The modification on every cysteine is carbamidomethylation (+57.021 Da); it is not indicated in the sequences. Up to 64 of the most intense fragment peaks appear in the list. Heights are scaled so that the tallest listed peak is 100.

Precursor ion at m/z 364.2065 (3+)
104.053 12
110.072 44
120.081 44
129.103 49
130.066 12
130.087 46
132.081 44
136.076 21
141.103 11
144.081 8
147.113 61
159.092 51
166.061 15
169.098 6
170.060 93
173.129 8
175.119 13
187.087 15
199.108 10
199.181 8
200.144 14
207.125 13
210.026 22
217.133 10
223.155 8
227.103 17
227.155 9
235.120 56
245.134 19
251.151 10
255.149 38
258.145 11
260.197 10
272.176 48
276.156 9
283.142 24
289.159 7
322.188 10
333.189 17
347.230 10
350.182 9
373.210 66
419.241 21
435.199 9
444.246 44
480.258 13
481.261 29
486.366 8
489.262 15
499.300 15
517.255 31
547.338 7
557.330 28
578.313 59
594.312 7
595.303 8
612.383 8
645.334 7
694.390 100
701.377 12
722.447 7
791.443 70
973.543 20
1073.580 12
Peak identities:
y1 147.113
y2 276.156
y3 373.210
y4 444.246
y5 557.330
y6 694.390
y7 791.443
y1-H2O 129.103
y1-NH3 130.087
y2-H2O 258.145
a2 272.176
internal HIA 322.188
internal PHIA 419.241
internal PHIAPE 645.334
immonium H 110.072
immonium W 159.092
Peptide candidates:
1. WIPHIAPEK [0.99]
Modifications: none
Formula: C53H79N13O12
Intensity explained: 43%
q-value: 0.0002

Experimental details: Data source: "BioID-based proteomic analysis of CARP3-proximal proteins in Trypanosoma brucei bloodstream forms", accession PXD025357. Sample origin: Trypanosoma brucei. Conditions of this sample: material: cells; time: bloodstream form. Protein digestion was performed with trypsin. The instrument in this experiment was Q Exactive. Note that fragments of known charge are reported as if singly charged.